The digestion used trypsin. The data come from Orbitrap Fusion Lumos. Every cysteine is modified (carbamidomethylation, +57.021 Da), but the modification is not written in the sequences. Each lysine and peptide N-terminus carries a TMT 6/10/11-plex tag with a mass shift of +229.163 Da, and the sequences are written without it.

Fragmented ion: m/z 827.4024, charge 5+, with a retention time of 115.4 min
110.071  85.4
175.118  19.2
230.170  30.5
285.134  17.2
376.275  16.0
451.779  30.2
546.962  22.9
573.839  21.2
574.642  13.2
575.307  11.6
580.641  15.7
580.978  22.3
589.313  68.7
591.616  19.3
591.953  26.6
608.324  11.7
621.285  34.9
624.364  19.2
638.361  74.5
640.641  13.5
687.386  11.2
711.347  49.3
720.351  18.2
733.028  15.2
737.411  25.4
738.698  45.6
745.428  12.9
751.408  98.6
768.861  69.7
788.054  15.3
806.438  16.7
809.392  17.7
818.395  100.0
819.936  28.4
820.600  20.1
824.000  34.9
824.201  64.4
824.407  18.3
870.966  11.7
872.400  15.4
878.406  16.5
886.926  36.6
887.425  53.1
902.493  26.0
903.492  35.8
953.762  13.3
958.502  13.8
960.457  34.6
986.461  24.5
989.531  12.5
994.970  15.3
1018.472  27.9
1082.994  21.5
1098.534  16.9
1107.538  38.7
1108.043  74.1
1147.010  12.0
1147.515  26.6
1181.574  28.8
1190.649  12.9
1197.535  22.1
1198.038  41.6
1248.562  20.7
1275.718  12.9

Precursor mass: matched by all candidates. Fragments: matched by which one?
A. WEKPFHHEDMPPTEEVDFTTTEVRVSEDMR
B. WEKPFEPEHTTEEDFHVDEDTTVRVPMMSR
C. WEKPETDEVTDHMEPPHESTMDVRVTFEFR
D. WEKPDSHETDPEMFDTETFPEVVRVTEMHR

Option B. The b and y ions that match come to 3 for A, 23 for B, 3 for C and 2 for D.

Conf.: firm, 99%
Fragment assignments:
imm H	110.071
y(1)	175.118
intact tag	230.170
internal-FH	285.134
b(3)^2	451.779
b(9)^3	546.962
b(5)^2	573.839
b(10)^3	580.641
b(10)^3+i	580.978
y(10)^2	589.313
y(15)^3	591.616
y(15)^3+i	591.953
y(5)	621.285
b(6)^2	638.361
y(16)^3	640.641
y(12)^2	711.347
y(6)	720.351
b(14)^3	738.698
b(8)^2	751.408
y(13)^2	768.861
y(14)-H2O^2	809.392
y(14)^2	818.395
b(9)^2	819.936
prec-NH3^5	824.000
prec-NH3^5+i	824.201
prec-NH3^5+2i	824.407
y(15)-NH3^2	878.406
y(15)^2	886.926
y(15)^2+i	887.425
y(8)-NH3	958.502
y(16)^2	960.457
b(14)-H2O^2	1098.534
b(14)^2	1107.538
b(14)^2+i	1108.043
y(19)^2	1147.010
y(19)^2+i	1147.515
y(20)^2	1197.535
y(20)^2+i	1198.038
b(6)	1275.718